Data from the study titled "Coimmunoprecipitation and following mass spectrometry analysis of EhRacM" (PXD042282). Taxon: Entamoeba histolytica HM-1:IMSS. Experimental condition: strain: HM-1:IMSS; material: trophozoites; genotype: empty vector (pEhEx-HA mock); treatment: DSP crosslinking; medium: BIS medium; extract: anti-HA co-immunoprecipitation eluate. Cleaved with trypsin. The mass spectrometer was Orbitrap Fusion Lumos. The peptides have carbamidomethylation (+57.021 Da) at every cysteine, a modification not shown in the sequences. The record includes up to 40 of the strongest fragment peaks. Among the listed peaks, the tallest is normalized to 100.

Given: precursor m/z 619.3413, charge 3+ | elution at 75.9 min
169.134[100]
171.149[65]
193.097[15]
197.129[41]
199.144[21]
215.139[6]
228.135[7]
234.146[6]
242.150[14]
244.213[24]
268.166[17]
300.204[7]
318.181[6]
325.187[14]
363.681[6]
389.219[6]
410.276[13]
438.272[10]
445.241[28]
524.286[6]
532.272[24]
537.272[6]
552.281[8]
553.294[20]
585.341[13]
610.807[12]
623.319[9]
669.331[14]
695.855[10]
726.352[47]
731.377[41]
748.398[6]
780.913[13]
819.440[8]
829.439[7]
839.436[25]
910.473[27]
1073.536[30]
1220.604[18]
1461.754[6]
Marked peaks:
int. VP-28: 169.134
a2: 171.149
int. VP: 197.129
b2: 199.144
int. VAG: 228.135
y2: 234.146
int. AGL: 242.150
int. PVA: 268.166
int. GLF: 318.181
int. PVAG: 325.187
y7^2: 363.681
int. AGLF: 389.219
int. PVAGL: 438.272
y4: 445.241
y5: 532.272
y10^2: 537.272
y16^3: 553.294
int. PVAGLF: 585.341
y11^2: 610.807
y6: 669.331
y13^2: 695.855
y7: 726.352
y14^2: 731.377
y15^2: 780.913
y16^2: 829.439
y8: 839.436
y9: 910.473
y10: 1073.536
y11: 1220.604
y14: 1461.754
Best candidate: VVPVAGLFYAIGHSPNSK
Probability correct: 0.99
Modified residues: none
Monoisotopic mass: 1854.9992 Da
Mass error: +1.5 ppm
Matched intensity: 87%
Bonds covered: 13 of 17
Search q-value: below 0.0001
Measured neutral mass: 1855.002 Da